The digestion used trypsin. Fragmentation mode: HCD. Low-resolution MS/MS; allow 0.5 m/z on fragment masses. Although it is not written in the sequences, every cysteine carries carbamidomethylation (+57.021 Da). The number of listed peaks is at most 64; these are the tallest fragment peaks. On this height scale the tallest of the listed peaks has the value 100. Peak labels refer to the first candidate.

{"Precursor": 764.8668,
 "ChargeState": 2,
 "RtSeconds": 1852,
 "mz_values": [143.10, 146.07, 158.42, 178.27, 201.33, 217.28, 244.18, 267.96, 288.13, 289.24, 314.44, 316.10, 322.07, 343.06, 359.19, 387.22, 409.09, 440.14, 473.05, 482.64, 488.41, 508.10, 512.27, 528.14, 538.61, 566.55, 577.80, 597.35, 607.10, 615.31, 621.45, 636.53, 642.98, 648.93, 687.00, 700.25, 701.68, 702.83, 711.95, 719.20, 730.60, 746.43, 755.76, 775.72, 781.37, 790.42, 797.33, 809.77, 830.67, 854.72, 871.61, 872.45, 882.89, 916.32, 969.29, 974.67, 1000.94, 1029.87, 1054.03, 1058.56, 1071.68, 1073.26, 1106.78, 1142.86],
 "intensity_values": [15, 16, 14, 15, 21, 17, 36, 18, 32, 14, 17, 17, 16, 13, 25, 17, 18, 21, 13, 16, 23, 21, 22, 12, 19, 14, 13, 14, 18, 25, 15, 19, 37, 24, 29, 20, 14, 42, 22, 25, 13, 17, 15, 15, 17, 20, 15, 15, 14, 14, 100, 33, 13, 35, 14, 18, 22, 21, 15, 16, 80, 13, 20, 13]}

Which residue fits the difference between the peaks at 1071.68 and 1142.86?
With a residue mass of 71.04, alanine (A) matches the gap of 71.18.

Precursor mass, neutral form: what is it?
1527.719 Da [(m/z − 1.00728) × 2].

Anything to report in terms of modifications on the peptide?
Nope.

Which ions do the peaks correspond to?
y8 (871.61) | y10 (1071.68) | y8 isotope (872.45) | a3 (288.13) | b2 (201.33) | b4 (387.22) | y11 (1142.86)

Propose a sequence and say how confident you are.
VTDAAAEPNEGTTRP
Confidence in the match: 95%